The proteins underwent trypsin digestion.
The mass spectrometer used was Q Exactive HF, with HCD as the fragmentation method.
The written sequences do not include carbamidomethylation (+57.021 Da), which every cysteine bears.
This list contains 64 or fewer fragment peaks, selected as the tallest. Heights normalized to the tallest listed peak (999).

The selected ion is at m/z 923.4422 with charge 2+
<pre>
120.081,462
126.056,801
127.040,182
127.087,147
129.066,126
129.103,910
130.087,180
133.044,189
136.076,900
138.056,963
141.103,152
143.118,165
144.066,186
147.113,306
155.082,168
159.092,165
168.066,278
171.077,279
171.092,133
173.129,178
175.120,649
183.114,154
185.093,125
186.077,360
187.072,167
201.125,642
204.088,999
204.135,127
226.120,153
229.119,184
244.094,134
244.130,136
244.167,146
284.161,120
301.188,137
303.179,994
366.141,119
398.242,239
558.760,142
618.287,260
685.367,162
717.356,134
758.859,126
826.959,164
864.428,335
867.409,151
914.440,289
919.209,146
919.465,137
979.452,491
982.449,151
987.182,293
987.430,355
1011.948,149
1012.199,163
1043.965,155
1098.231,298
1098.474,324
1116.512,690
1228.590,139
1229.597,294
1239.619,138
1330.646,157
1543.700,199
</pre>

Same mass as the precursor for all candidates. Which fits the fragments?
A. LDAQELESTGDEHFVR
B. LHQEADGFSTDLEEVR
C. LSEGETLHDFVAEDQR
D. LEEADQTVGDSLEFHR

Final answer: C, LSEGETLHDFVAEDQR.

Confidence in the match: 0.99
Annotated peaks: y1 = 175.12, y2 = 303.18, y5 = 618.29, y6 = 717.36, y7 = 864.43, y8 = 979.45, y9 = 1116.51, y9(2+) = 558.76, y10 = 1229.60, y11 = 1330.65, y13(2+) = 758.86, b2 = 201.13, b9 = 982.45, b11 = 1228.59, b14 = 1543.70, b2-H2O = 183.11, a2 = 173.13, p-H2O(2+) = 914.44, immonium F = 120.08